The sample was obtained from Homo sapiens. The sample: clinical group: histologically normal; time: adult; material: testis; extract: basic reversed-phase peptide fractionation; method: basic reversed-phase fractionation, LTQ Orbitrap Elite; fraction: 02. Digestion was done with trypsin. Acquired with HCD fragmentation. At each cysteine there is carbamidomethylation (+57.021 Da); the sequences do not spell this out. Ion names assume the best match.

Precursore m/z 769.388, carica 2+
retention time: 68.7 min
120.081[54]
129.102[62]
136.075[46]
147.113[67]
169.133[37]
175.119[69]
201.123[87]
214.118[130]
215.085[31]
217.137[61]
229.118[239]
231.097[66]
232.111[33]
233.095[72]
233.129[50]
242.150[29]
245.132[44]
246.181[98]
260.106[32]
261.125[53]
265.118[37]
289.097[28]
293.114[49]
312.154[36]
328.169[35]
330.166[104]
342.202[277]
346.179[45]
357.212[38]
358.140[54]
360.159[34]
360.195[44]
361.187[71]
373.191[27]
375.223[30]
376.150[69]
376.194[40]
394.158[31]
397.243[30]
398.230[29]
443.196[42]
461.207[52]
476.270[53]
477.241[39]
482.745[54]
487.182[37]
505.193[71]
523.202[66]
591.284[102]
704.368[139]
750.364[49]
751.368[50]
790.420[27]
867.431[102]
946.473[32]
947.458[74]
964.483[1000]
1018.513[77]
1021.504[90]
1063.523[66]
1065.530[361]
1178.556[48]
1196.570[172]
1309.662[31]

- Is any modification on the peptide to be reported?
  The answer is no.

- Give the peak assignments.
  imm Y	136.075
y1	175.119
a2	201.123
internal MT-H2O	215.085
internal LM-CO	217.137
b2	229.118
internal MT	233.095
internal PY-CO	233.129
internal LM	245.132
internal PY	261.125
internal LMT-H2O	328.169
b3	342.202
internal LMT	346.179
internal DLM	360.159
y3	376.194
internal DLMT	461.207
y4	477.241
y8 2+	482.745
y5	591.284
y6	704.368
y7	867.431
y8-H2O	946.473
y8-NH3	947.458
y8	964.483
y9	1065.530
y10-H2O	1178.556
y10	1196.570
y11	1309.662

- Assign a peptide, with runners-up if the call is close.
  - LDLMTPYLNTSNR (prob. 0.99)